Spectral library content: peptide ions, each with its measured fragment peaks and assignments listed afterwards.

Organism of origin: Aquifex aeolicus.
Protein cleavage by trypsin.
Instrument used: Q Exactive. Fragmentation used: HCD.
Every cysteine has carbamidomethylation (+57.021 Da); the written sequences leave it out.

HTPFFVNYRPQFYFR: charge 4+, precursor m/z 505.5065
154.59;230
158.09;153 <y(1)-NH3>
162.07;148
166.10;394
167.06;861
169.05;201
175.12;955 <y(1)>
190.10;139
195.09;375
211.12;206 <a(2)>
214.12;228 <int. VN>
217.13;171 <int. PF-CO>
219.15;215
221.10;129 <b(2)-H2O>
239.11;2935 <b(2)>
241.09;159
242.12;150 <b(4) 2+>
245.13;393 <int. PF>
250.12;375 <int. NY-CO>
275.11;389
278.11;119 <int. NY>
281.05;175
283.05;183
292.14;327
299.06;895
301.06;1411
303.14;301
305.16;405 <y(2)-NH3>
318.16;167 <b(3)-H2O>
322.19;134 <y(2)>
341.16;231
344.98;190
346.18;283 <int. TPF>
346.97;208
361.03;258
383.00;104
392.20;398 <int. PFF>
400.16;136
400.99;896
401.98;381
416.04;233
417.04;907
418.03;251
419.00;4705
420.71;128
429.22;351 <y(6) 2+>
434.21;318 <int. NYR>
437.23;175
438.23;206
455.24;288 <a(4)>
465.22;561 <b(4)-H2O>
483.24;3289 <b(4)>
485.25;639 <y(3)>
489.06;421
499.25;129
507.27;502 <y(7) 2+>
561.24;170
584.30;425
586.28;268
588.80;1840 <y(8) 2+>
593.79;130
594.29;161
602.31;389 <a(5)>
612.29;2347 <b(5)-H2O>
628.79;247
630.30;2034 <b(5)>
636.81;147
637.31;1247 <y(9)-NH3 2+>
645.82;10000 <y(9) 2+>
651.31;1625
659.32;142
672.40;152
686.84;500 <y(10)-NH3 2+>
695.36;3550 <y(10) 2+>
700.84;244
711.35;182 <b(6)-H2O>
760.38;234 <y(5)>
768.89;789 <y(11) 2+>
778.40;160
806.39;163
840.41;148 <y(6)-NH3>
857.43;1907 <y(6)>
969.45;283
996.50;185 <y(7)-NH3>
1092.42;128
1116.53;154
1117.52;192
1274.62;172
1505.18;139
Reliability: firm

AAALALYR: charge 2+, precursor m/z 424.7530
153.10;1156
157.12;123
157.13;2245 <int. AL-CO>
158.09;300 <y(1)-NH3>
159.08;197
159.11;495
169.10;1415
173.13;299
175.12;1720 <y(1)>
183.15;107
185.13;1265 <int. AL>
187.07;138
187.11;135
199.18;1044
206.09;166
211.14;234
214.12;3933 <b(3)>
214.14;149
227.17;210
239.15;103
240.13;101
244.11;668
244.17;152
249.16;276
256.16;792 <int. AAL>
272.11;866
272.17;156
282.18;235
285.16;269
286.67;114
293.67;180
294.18;221
298.21;153 <int. LAL>
299.21;422 <a(4)>
303.14;129
304.16;236
313.70;123
318.20;274 <y(5) 2+>
320.17;100 <y(2)-H2O>
321.16;1084 <y(2)-NH3>
327.20;467 <b(4)>
338.18;1183 <y(2)>
338.22;101
353.22;164
358.71;108
369.25;124 <int. ALAL>
384.74;656
394.23;104
398.24;122 <b(5)>
430.22;148
434.24;363 <y(3)-NH3>
451.27;2769 <y(3)>
457.29;147
475.23;263
485.29;113
498.30;129
505.28;324 <y(4)-NH3>
522.30;10000 <y(4)>
523.76;185
532.25;103
544.32;427
555.32;542
563.33;1099
618.36;183 <y(5)-NH3>
620.29;101
626.40;177
635.28;144
635.39;5220 <y(5)>
635.50;117
647.31;113
648.38;103
654.40;116
673.36;204
678.36;125
689.40;168 <y(6)-NH3>
706.42;7622 <y(6)>
707.30;123
744.39;157
758.39;137
775.41;1837
777.46;928 <y(7)>
859.42;310
Reliability: firm

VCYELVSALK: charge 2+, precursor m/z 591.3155
154.09;138
169.10;144 <int. VS-H2O>
187.09;130
187.11;264 <int. VS>
193.10;220
197.13;120
198.06;106
199.11;119
205.10;118
213.16;120 <int. LV>
226.05;223
230.63;147
232.11;1899 <a(2)>
233.09;192
240.13;215 <int. VSA-H2O>
243.08;1941
243.13;164 <int. EL>
258.14;199 <int. VSA>
260.11;4841 <b(2)>
260.20;469 <y(2)>
265.12;210 <int. YE-CO>
272.16;130 <int. SAL>
279.08;228
293.11;762 <int. YE>
296.11;1946 <int. CY-CO>
300.19;101 <int. LVS>
307.07;112
324.10;726 <int. CY>
331.23;652 <y(3)>
332.16;406
342.20;164 <int. ELV>
353.22;177
371.23;205 <y(7)-H2O 2+>
383.19;146
401.20;105
406.20;807 <int. YEL>
418.27;2778 <y(4)>
418.32;114
423.17;382 <b(3)>
433.17;282
436.12;154
451.18;107
453.14;894 <int. CYE>
477.27;137
482.26;257
500.27;209
505.26;269 <int. YELV>
517.33;1810 <y(5)>
532.78;483 <y(9)-H2O 2+>
541.78;949 <y(9) 2+>
546.26;570
552.21;256 <b(4)>
553.22;100
564.26;266
566.23;555 <int. CYEL>
574.29;168
613.35;179
630.42;2474 <y(6)>
637.30;161 <a(5)>
645.32;328
659.35;100
663.33;525
665.30;254 <b(5)>
677.35;195
706.29;122
741.45;506 <y(7)-H2O>
750.42;170
752.33;126
759.32;110
759.46;3975 <y(7)>
776.42;215
805.35;132
823.37;107
904.51;236 <y(8)-H2O>
922.52;10000 <y(8)>
966.49;190
967.48;132
1082.55;2296 <y(9)>
Reliability: firm